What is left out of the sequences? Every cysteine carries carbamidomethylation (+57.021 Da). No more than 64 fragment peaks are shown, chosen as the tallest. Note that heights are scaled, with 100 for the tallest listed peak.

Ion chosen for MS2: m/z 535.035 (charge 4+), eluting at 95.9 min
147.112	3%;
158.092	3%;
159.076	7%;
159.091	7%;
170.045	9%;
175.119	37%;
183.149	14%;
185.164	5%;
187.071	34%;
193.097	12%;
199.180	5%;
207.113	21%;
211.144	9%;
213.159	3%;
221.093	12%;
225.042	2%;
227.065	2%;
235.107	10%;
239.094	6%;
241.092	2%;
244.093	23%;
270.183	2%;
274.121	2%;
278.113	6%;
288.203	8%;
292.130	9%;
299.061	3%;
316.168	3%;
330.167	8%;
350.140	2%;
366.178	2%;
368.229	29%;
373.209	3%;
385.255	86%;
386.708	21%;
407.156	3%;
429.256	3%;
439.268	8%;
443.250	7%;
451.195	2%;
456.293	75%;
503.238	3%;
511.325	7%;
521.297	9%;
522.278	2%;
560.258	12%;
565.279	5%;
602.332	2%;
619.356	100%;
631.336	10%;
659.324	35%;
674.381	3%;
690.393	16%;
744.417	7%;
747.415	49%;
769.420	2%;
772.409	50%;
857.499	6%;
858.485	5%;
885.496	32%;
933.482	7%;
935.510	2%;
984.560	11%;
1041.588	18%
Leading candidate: HLDHGVLLVGYGEGAYAPIR (tentative); else HLDHGVLIVGYGEGAYAPIR (tentative)
Explained peaks, assuming the first:
y1-NH3+ 158.092
internal-GE-CO 159.076
y1+ 175.119
internal-PI-CO 183.149
internal-VL-CO 185.164
internal-GE 187.071
internal-GY-CO 193.097
internal-AY-CO 207.113
internal-PI 211.144
internal-VL 213.159
internal-GY 221.093
internal-AY 235.107
internal-GEG 244.093
internal-GVL 270.183
internal-GYG 278.113
y2+ 288.203
internal-GAY 292.130
b6++ 330.167
b3+ 366.178
y3-NH3+ 368.229
y3+ 385.255
b7++ 386.708
internal-GYGE 407.156
y4-NH3+ 439.268
b8++ 443.250
y4+ 456.293
b4+ 503.238
b10++ 521.297
b5+ 560.258
y5-NH3+ 602.332
y5+ 619.356
b12++ 631.336
b6+ 659.324
y6+ 690.393
a7+ 744.417
y7+ 747.415
b7+ 772.409
a8+ 857.499
b8+ 885.496
y9+ 933.482
b9+ 984.560
b10+ 1041.588

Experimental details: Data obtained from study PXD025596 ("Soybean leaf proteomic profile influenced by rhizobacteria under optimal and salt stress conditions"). The sample is from Glycine max. Sample conditions: material: leaf; setting: growth chamber, vermiculite; time: 28 days after planting. Protein digestion was performed with trypsin. The instrument was Q Exactive HF.